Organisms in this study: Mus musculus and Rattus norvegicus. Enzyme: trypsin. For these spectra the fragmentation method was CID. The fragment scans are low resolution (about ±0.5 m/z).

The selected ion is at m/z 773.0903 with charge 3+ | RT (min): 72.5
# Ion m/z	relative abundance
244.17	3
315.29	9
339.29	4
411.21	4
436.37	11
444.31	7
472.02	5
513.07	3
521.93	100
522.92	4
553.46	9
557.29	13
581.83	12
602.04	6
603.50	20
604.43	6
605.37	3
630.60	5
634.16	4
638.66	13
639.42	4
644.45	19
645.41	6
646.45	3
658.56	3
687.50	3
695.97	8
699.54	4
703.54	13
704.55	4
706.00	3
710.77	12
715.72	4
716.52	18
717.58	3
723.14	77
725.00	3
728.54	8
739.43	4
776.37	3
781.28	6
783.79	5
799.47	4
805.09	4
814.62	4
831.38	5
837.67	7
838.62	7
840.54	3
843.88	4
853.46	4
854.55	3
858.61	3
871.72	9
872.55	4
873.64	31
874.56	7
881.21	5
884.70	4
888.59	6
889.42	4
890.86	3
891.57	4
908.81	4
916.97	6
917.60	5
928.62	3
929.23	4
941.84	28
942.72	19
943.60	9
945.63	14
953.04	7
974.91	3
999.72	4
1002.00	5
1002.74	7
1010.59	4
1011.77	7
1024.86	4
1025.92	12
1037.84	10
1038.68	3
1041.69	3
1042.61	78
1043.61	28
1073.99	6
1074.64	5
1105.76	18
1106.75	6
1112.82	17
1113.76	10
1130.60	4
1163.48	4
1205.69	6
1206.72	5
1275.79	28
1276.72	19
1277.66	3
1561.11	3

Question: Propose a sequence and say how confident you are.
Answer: GLPPAPLQVPAAYPGMLSLEAPK, high, 99%

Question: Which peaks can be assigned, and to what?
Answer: y2 = 244.17, y3 = 315.29, b5 = 436.37, y4 = 444.31, y5 or b12²⁺ = 557.29, y11²⁺ = 603.50, b13²⁺ = 638.66, y6 = 644.45, y6 isotope = 645.41, y14²⁺ = 723.14, b17²⁺ = 837.67, b9 = 873.64, b9 isotope = 874.56, y8 = 888.59, y8 isotope = 889.42, y18²⁺ = 941.84, y9 = 945.63, y20²⁺ = 1025.92, b21²⁺ = 1037.84, b11 = 1041.69, y10 = 1042.61, y10 isotope = 1043.61, b12 = 1112.82, b12 isotope = 1113.76, y11 = 1205.69, y11 isotope = 1206.72, b13 = 1275.79

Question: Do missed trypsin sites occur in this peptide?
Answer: None were missed.

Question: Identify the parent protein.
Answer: Protein turtle homolog B (Igsf9b, E9PZ19, Mus musculus), residues 1079 to 1101; number of other genes with the same peptide: 1.